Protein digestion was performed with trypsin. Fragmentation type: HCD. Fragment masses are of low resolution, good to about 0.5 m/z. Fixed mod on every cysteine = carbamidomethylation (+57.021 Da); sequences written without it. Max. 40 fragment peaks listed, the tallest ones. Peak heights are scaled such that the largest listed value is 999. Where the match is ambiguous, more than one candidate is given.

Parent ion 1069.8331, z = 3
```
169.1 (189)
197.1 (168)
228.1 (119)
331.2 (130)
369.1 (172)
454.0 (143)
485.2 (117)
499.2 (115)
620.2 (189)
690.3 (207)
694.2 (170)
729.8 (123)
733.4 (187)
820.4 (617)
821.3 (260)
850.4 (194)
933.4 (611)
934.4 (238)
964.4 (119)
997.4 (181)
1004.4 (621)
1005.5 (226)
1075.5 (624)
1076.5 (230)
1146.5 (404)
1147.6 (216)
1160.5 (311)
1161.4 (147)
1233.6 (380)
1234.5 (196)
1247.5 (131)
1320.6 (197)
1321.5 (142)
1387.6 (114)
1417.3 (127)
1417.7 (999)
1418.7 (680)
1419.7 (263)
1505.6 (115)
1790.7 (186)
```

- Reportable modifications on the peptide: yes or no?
  The answer is no.

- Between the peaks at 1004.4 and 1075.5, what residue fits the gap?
  They sit 71.1 apart, and that matches alanine (A) (residue mass 71.0).

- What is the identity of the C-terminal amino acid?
  R (arginine).

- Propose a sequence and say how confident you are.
  PVGDLAHCFYSGTVNGDPSSAAALSLCEGVR (0.99)

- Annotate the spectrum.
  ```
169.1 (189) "a2+"
197.1 (168) "b2+"
228.1 (119) "unassigned"
331.2 (130) "y3+"
369.1 (172) "b4+"
454.0 (143) "unassigned"
485.2 (117) "unassigned"
499.2 (115) "b9++"
620.2 (189) "y5+"
690.3 (207) "b7+"
694.2 (170) "b13-H2O++"
729.8 (123) "unassigned"
733.4 (187) "y6+"
820.4 (617) "y7+"
821.3 (260) "y7+ isotope"
850.4 (194) "b8+"
933.4 (611) "y8+"
934.4 (238) "y8+ isotope"
964.4 (119) "unassigned"
997.4 (181) "b9+"
1004.4 (621) "y9+"
1005.5 (226) "y9+ isotope"
1075.5 (624) "y10+"
1076.5 (230) "y10+ isotope"
1146.5 (404) "y11+"
1147.6 (216) "y11+ isotope"
1160.5 (311) "b10+"
1161.4 (147) "b10+ isotope"
1233.6 (380) "y12+"
1234.5 (196) "y12+ isotope"
1247.5 (131) "b11+"
1320.6 (197) "y13+"
1321.5 (142) "y13+ isotope"
1387.6 (114) "b13-H2O+"
1417.3 (127) "unassigned"
1417.7 (999) "y14+"
1418.7 (680) "y14+ isotope"
1419.7 (263) "unassigned"
1505.6 (115) "unassigned"
1790.7 (186) "b17+"
```

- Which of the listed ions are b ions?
  b2, b4, b7, b8, b9, b10, b11 and b17.

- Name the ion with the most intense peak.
  Peak m/z 1417.7 -> y14+: the last 14 residues (PSSAAALSLCEGVR), charge 1+.

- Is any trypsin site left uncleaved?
  Zero missed sites.

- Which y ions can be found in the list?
  y3, y5, y6, y7, y8, y9, y10, y11, y12, y13 and y14.